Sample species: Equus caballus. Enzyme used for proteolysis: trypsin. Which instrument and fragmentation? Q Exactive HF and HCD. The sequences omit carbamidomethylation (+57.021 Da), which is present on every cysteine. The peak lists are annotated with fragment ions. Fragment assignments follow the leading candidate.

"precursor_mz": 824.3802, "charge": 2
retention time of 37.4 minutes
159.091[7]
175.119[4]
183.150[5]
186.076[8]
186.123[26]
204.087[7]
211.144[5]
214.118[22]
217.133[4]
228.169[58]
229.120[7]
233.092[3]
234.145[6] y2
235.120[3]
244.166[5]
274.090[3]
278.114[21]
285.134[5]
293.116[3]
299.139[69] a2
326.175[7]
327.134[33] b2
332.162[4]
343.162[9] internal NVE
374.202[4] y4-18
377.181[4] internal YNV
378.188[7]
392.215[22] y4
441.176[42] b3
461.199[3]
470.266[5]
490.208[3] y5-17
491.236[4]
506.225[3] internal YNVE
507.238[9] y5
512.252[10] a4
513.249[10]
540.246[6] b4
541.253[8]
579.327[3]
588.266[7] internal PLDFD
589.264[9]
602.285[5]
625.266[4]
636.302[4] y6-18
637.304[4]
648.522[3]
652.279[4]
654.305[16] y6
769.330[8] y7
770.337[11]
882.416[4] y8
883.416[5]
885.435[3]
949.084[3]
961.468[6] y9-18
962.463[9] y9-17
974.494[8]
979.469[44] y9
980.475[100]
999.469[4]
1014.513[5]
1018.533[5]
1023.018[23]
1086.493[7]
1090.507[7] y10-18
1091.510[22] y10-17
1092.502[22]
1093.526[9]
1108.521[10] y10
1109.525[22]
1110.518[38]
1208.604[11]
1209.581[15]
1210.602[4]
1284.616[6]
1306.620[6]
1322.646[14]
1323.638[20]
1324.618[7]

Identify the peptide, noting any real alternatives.
- YYNVEPLDFDGTSK 99%